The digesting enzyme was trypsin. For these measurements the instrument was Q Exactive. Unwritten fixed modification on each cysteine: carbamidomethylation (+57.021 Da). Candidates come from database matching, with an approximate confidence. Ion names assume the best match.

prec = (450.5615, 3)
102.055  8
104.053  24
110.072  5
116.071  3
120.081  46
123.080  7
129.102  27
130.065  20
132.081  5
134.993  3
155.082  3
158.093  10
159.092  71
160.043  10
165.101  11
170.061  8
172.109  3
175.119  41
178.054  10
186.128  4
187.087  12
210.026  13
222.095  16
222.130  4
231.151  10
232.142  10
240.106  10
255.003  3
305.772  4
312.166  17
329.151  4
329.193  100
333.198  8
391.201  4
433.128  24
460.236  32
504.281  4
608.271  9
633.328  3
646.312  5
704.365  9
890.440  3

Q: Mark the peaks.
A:
| m/z | ion |
|---|---|
| 175.119 | y1 |
| 232.142 | y2 |
| 329.193 | y3 |
| 165.101 | y3++ |
| 460.236 | y4 |
| 646.312 | y5 |
| 391.201 | b3 |
| 504.281 | b4 |
| 633.328 | b5 |
| 704.365 | b6 |
| 890.440 | b7 |
| 158.093 | y1-NH3 |
| 312.166 | y3-NH3 |
| 155.082 | int. PG |
| 102.055 | immonium E |
| 104.053 | immonium M |
| 120.081 | immonium F |
| 159.092 | immonium W |

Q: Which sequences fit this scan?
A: KFDIEAWMPGR
Posterior probability: 0.99

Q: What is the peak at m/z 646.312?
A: m/z 646.312 is y5: the last 5 residues (WMPGR), charge 1+.